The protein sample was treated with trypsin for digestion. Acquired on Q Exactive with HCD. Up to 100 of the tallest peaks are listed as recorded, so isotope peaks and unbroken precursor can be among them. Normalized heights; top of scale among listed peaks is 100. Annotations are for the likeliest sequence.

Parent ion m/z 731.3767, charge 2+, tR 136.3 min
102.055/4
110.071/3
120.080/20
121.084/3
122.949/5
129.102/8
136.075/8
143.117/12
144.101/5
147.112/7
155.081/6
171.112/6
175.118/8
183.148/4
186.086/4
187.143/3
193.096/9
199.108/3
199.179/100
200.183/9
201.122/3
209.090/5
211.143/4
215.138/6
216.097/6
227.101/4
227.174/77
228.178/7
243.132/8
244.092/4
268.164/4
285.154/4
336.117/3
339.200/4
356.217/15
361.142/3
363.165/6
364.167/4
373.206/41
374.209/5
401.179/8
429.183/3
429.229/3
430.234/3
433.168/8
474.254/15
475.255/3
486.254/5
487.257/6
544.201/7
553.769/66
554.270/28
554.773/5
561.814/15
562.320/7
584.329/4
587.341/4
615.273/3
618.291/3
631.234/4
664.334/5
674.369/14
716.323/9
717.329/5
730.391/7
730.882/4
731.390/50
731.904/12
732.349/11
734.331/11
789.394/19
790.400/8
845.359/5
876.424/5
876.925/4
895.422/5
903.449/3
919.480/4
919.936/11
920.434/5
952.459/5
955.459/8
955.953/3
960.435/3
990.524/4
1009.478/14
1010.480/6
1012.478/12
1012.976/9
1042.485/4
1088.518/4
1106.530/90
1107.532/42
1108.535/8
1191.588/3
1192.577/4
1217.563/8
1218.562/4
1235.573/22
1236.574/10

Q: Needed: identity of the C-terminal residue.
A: K, lysine.

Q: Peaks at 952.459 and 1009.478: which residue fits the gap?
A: Gap: 57.019 | Match: glycine (G) | Residue mass: 57.021

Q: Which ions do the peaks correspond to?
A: y1 +K (147.11), y3 +PE (373.21), y4 +T (474.25), y5 +L (587.34), y6 +S (674.37), y7 +D (789.39), y8 +Y (952.46), y9 +G (1009.48), y10 +P (1106.53), y10++ (553.77), y11 +E (1235.57), y11++ (618.29), b2 +LI (227.17), b3 +E (356.22), y1-H2O (129.10), y10-H2O (1088.52), y11-H2O (1217.56), a2 (199.18), PG internal (155.08), TP-CO internal (171.11), LT-CO internal (187.14), TP internal (199.11), SL internal (201.12), EP-H2O internal (209.09), LT internal (215.14), EP internal (227.10), IE internal (243.13), GYD internal (336.12), PGYD internal (433.17), immonium E (102.06), immonium Y (136.08), a2 M+1 (200.18), b2 M+1 (228.18), y3 M+1 (374.21), y4 M+1 (475.26), y10++ M+1 (554.27), y10++ M+2 (554.77), y7 M+1 (790.40), y9 M+1 (1010.48), y10 M+1 (1107.53), y10 M+2 (1108.54), y11-H2O M+1 (1218.56), y11 M+1 (1236.57)

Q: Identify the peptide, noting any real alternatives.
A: LIEPGYDSLTPEK
Conf.: firm, 99%

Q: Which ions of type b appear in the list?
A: b2 and b3.

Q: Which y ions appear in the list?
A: y1, y3, y4, y5, y6, y7, y8, y9, y10 and y11.

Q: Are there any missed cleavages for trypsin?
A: None were missed.

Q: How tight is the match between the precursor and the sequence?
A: By calculation the m/z is 731.3772, which means an error of -0.7 ppm.